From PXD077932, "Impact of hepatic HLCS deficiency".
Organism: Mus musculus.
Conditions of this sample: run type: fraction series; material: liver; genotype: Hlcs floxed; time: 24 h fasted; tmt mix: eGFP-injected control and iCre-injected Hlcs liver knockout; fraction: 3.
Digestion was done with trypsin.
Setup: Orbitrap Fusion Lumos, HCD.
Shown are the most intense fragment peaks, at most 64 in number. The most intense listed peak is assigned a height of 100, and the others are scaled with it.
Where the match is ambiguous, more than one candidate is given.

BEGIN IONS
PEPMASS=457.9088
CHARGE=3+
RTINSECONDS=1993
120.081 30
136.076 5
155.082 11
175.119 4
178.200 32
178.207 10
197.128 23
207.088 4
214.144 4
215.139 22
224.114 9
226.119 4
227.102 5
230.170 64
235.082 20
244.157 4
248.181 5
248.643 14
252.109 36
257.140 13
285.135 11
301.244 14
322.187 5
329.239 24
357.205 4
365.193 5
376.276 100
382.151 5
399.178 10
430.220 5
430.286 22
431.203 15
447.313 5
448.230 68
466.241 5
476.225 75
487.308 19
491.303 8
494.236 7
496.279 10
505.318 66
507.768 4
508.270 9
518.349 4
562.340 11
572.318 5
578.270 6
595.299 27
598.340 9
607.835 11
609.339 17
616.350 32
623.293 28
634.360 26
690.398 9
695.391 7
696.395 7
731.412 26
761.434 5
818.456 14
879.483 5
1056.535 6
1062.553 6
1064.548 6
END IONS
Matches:
1. ELNHFPEEK[TMT6plex] (confidence 99%)
Modifications: a TMT 6/10/11-plex tag on K9
Calculated monoisotopic mass: 1370.7033 Da
Matched intensity: 56%
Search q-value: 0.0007
Source protein: Ferrochelatase, mitochondrial (Fech, P22315)
Position in protein: 243-251
Species: Mus musculus
Stretches of unproven order: E1-N3
What each peak is: {"y1": 376.276, "y2": 505.318, "y3": 634.360, "y4": 731.412, "y6^2": 508.270, "b4": 494.236, "y2-18": 487.308, "y2-18^2": 244.157, "y3-18": 616.350, "y4-18^2": 357.205, "b4-18": 476.225, "b5-18": 623.293, "a2": 215.139, "a4": 466.241, "int NH-28": 224.114, "int PE": 227.102, "int NH": 252.109, "int HF-28": 257.140, "int HF": 285.135, "int LNH": 365.193, "int NHF": 399.178, "Imm-F": 120.081, "intact tag": 230.170}